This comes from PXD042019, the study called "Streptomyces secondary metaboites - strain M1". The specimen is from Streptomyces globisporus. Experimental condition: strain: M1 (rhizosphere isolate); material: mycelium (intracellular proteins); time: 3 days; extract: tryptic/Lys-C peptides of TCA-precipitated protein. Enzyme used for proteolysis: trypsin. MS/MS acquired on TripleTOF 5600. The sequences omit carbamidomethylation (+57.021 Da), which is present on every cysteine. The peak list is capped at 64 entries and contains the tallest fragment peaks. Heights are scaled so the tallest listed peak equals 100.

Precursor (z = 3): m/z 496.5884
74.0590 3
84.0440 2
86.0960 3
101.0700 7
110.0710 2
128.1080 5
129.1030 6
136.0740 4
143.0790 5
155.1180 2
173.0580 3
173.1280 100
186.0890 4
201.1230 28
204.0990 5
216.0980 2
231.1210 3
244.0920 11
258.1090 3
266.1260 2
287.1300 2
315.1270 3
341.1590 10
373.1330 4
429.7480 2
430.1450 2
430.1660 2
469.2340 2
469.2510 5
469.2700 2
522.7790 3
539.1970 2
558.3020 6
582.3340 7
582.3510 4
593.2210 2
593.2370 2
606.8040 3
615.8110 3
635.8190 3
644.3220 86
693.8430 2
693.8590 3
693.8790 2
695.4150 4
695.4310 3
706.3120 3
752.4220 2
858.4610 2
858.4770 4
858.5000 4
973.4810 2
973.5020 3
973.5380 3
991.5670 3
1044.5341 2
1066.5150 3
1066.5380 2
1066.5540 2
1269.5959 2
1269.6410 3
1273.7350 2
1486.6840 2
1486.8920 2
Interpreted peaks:
m/z 204.10: y2 +QG
m/z 341.16: y3 +H
m/z 469.25: y4 +K
m/z 582.33: y5 +L
m/z 695.42: y6 +I
m/z 858.48: y7 +Y
m/z 429.75: y7++
m/z 973.50: y8 +D
m/z 1044.53: y9 +A
m/z 522.78: y9++
m/z 558.30: y10++ +A
m/z 615.81: y11++ +D
m/z 644.32: y12++ +G
m/z 693.86: y13++ +V
m/z 201.12: b2 +TV
m/z 186.09: y2-H2O
m/z 606.80: y11-H2O++
m/z 1269.64: y12-H2O
m/z 635.82: y12-NH3++
m/z 74.06: a1
m/z 173.13: a2
m/z 173.06: internal GD
m/z 244.09: internal GDA
m/z 258.11: internal DAA
m/z 266.13: internal HQ
m/z 84.04: immonium Q-NH3
m/z 86.10: immonium L/I
m/z 101.07: immonium Q
m/z 110.07: immonium H
m/z 136.07: immonium Y
Plausible peptides:
1. TVGDAADYILKHQG | secure
Modifications: none
Calculated monoisotopic mass: 1486.7416 Da
Explained intensity: 78%
Bonds covered: 12 of 13
Protein match: Acyl carrier protein (acpP, A0A2U8NSV4)
Residues: 69-82
Taxon: Streptomyces globisporus
Precursor neutral mass: 1486.743 Da
Order taken from the database: Q13-G14